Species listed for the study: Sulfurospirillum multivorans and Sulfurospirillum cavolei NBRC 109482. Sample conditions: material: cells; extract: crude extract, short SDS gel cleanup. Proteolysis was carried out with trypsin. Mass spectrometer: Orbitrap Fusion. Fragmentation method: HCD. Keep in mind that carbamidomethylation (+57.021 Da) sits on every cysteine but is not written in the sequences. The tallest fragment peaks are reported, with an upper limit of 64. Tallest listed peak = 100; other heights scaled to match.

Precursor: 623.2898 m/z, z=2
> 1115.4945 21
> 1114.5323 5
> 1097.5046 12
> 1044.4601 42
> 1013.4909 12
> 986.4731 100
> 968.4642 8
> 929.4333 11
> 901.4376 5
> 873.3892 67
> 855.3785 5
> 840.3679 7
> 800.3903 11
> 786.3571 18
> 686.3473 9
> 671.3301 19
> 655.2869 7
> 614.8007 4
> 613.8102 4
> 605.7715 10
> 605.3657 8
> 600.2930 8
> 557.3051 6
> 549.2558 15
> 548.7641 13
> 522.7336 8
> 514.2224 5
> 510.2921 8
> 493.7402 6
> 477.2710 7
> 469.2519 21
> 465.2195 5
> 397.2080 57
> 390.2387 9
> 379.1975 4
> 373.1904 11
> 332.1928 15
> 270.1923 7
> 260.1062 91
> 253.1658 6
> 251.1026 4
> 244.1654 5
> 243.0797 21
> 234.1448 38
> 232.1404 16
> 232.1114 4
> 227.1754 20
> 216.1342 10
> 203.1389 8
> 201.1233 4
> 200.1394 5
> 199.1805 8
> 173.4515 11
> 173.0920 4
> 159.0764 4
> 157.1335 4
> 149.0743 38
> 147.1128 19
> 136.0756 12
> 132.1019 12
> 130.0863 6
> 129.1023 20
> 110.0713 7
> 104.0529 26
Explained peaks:
- 147.1128: y1
- 332.1928: y3
- 469.2519: y4
- 600.2930: y5
- 671.3301: y6
- 786.3571: y7
- 873.3892: y8
- 986.4731: y9
- 493.7402: y9++
- 1114.5323: y10
- 260.1062: b2
- 373.1904: b3
- 129.1023: y1-H2O
- 130.0863: y1-NH3
- 855.3785: y8-H2O
- 968.4642: y9-H2O
- 1097.5046: y10-NH3
- 548.7641: y10-H2O++
- 549.2558: y10-NH3++
- 243.0797: b2-NH3
- 232.1114: a2
- 201.1233: internal LS
- 104.0529: imm(M)
- 110.0713: imm(H)
Proposed peptide: MQLSDAMHGQK
Chance of being right: 99%
Mods: none
Calculated mass: 1244.5642 Da
Explained intensity: 52%
Bond coverage: 9 of 10
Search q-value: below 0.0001
Precursor neutral mass: 1244.565 Da
Likely interfering peptide: IRTGEENEDAI/2 at m/z 623.80, with y1 132.1019, y2 203.1389, b2 270.1923, b5 557.3051, b6 686.3473, b7 800.3903, b8 929.4333, b9 1044.4601, b10 1115.4945